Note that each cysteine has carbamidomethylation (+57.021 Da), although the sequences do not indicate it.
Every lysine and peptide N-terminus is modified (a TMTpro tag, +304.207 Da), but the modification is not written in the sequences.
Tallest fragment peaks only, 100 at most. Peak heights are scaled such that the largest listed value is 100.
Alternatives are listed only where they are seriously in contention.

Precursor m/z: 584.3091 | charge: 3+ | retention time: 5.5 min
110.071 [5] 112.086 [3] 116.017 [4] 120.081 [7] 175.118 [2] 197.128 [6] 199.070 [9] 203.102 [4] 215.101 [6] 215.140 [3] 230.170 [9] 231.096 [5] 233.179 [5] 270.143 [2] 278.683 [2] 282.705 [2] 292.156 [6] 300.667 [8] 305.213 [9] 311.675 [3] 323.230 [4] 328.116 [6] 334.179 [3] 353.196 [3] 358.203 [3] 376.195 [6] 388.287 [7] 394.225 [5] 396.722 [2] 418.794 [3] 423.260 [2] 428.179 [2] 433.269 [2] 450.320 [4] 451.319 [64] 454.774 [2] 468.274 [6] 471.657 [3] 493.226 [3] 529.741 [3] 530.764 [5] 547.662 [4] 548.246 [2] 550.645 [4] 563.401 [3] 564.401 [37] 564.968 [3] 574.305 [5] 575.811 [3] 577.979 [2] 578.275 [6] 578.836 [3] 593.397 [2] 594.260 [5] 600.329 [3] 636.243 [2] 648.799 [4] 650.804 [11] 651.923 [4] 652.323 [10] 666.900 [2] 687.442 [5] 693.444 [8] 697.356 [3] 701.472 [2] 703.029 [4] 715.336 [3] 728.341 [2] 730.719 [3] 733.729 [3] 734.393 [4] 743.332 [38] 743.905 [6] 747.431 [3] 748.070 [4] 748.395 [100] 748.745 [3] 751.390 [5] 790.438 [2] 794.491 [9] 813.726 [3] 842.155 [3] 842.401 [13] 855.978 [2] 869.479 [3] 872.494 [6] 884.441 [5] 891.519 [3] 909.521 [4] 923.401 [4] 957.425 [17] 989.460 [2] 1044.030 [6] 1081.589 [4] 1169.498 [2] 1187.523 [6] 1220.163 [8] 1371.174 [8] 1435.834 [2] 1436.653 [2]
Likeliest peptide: YDCVDTEIK
Estimated confidence: firm
PTMs: only the fixed ones | Formula: C64[13C]14H125N13[15N]4O25S | Theoretical neutral mass: 1749.9104 Da | Explained intensity: 33% | Backbone bonds with an ion: 7 of 8 | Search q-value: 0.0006 | Protein: Secernin-1 (SCRN1, Q12765) | Location: 403-411
Peak labels: 451.319 y1; 564.401 y2; 282.705 y2++; 693.444 y3; 794.491 y4; 909.521 y5; 468.274 b1; 743.332 b3; 842.401 b4; 957.425 b5; 1187.523 b7; 575.811 y7-H2O++; 1169.498 b7-H2O; 715.336 a3; 305.213 cleaved tag

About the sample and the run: The sample was obtained from Homo sapiens. Conditions of this sample: run type: fraction series; material: spinal cord tissue; extract: high-pH reversed-phase peptide fraction; fraction: 55. Peptides were generated by digestion with trypsin. Spectra were acquired by HCD fragmentation; the instrument was Orbitrap Astral.